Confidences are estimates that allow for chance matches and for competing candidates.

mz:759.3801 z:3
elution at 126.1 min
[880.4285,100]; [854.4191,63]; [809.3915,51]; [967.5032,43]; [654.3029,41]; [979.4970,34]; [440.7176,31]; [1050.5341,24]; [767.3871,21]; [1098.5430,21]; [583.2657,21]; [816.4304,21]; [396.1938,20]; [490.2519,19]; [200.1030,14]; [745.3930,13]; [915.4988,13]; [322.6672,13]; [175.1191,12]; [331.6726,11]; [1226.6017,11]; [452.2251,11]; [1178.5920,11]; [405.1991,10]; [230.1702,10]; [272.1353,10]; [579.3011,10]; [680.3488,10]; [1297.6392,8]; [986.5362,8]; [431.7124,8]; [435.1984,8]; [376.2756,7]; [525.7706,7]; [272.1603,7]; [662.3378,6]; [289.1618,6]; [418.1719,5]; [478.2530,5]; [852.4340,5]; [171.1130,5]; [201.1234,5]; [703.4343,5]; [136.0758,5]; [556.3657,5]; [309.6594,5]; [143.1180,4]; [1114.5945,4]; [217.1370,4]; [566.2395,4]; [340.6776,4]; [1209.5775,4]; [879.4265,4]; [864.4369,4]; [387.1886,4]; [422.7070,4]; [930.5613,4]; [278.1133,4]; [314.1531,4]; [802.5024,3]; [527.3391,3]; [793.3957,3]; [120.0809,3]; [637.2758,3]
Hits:
#1 (tmt)-TM(ox)TTEAVAQMLSIAMYNR | 99%
Molecular formula: C93[13C]4H163N24[15N]O31S3 | Monoisotopic mass: 2275.1214 Da | Precursor mass error: -1.3 ppm | Cleavages seen: 16 of 17 | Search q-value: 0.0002 | Organism: Drosophila melanogaster | Precursor neutral mass: 2275.118 Da | Residues the ladder does not order: T1-M2
Peak annotations:
m/z 880.43: b6
m/z 854.42: y7
m/z 809.39: b5
m/z 967.50: y8
m/z 654.30: y5
m/z 979.50: b7
m/z 1050.53: b8
m/z 767.39: y6
m/z 1098.54: y9
m/z 583.27: y4
m/z 816.43: b6-CH4SO
m/z 200.10: int(AQ)
m/z 745.39: b5-CH4SO
m/z 915.50: b7-CH4SO
m/z 175.12: y1
m/z 1226.60: y10
m/z 452.23: y3
m/z 1178.59: b9
m/z 230.17: intact tag
m/z 272.14: y2-NH3
m/z 579.30: b3
m/z 680.35: b4
m/z 1297.64: y11
m/z 986.54: b8-CH4SO
m/z 435.20: y3-NH3
m/z 272.16: int(SIA)
m/z 662.34: b4-H2O
m/z 289.16: y2
m/z 478.25: b2
m/z 852.43: a6
m/z 171.11: int(AV)
m/z 201.12: int(LS)
m/z 136.08: imm(Y)
m/z 143.12: int(AV-CO)
m/z 1114.59: b9-CH4SO
m/z 566.24: y4-NH3
m/z 1209.58: y10-NH3
m/z 278.11: int(YN)
m/z 637.28: y5-NH3

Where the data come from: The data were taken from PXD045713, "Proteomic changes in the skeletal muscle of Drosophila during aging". The sample is from Drosophila melanogaster. Sample details: run type: fraction series; strain: w1118; material: thorax (skeletal muscle), male; mixed conditions: age 1 week and 8 weeks; fraction: 15. The digest was prepared with trypsin. Acquisition details: instrument Orbitrap Fusion, fragmentation HCD.